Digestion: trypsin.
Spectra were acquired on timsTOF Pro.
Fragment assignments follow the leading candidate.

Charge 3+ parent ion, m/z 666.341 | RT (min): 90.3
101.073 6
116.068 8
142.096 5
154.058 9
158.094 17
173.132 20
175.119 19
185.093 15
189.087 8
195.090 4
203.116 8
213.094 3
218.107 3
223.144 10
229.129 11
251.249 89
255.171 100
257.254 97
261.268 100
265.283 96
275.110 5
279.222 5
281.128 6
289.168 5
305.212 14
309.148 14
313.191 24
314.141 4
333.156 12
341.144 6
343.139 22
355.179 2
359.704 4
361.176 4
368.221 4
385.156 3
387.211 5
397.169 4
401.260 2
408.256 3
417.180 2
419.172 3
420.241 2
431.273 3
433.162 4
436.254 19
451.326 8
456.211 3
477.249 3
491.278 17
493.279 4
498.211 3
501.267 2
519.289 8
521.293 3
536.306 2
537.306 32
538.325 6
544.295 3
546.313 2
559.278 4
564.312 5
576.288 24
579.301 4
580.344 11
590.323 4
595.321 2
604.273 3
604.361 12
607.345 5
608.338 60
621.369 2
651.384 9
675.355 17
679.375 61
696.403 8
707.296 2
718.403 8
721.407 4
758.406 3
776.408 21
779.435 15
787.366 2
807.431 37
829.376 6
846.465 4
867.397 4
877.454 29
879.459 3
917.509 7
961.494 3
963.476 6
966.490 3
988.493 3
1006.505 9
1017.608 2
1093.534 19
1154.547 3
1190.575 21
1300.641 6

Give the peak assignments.
m/z 175.12: y1+ +R
m/z 203.12: y3++ +MV
m/z 576.29: y5+ +GN
m/z 675.36: y6+ +V
m/z 776.41: y7+ +T
m/z 877.45: y8+ +T
m/z 1006.51: y9+ +E
m/z 1093.53: y10+ +S
m/z 1190.58: y11+ +P
m/z 436.25: b1+ +[+304.2071]-M
m/z 537.31: b2+ +T
m/z 608.34: b3+ +A
m/z 679.38: b4+ +A
m/z 807.43: b5+ +Q
m/z 158.09: y1-NH3+
m/z 758.41: y7-H2O+
m/z 988.49: y9-H2O+
m/z 1300.64: y12-H2O+
m/z 519.29: b2-H2O+
m/z 590.32: b3-H2O+
m/z 408.26: a1+
m/z 580.34: a3+
m/z 651.38: a4+
m/z 779.44: a5+
m/z 305.21: whole tag

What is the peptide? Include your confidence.
[+304.2071]-MTAAQPSETTVGNMVR 99%

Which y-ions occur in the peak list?
y1, y3, y5, y6, y7, y8, y9, y10 and y11.

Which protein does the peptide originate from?
Translation initiation factor eIF2B subunit beta (Eif2b2, A0A8C2MKR7), residues 68 to 83.

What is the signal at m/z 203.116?
At m/z 203.116: y3++, corresponding to the last 3 residues (MVR), charge 2+.

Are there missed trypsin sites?
None.